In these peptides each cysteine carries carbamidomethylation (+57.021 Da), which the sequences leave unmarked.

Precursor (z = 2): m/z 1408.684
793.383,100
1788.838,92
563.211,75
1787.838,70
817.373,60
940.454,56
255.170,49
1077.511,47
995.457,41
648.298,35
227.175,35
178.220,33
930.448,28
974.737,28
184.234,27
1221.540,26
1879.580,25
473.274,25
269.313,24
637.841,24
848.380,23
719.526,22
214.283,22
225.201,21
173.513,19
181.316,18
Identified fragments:
y7	793.383
y8	940.454
y9	1077.511
y16	1787.838
b2	255.170
b4	473.274
b7	817.373
b8	930.448
a2	227.175
y16 isotope	1788.838
Leading candidate: [Acetyl]-LVFANDDLVPVDAVNDHFPYNQGSK, probability 35%
Measured neutral mass: 2815.353 Da

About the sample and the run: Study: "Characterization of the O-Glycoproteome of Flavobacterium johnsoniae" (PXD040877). The sample analysed here came from Flavobacterium johnsoniae UW101. enzyme=trypsin. Spectrometer: Orbitrap Fusion Lumos.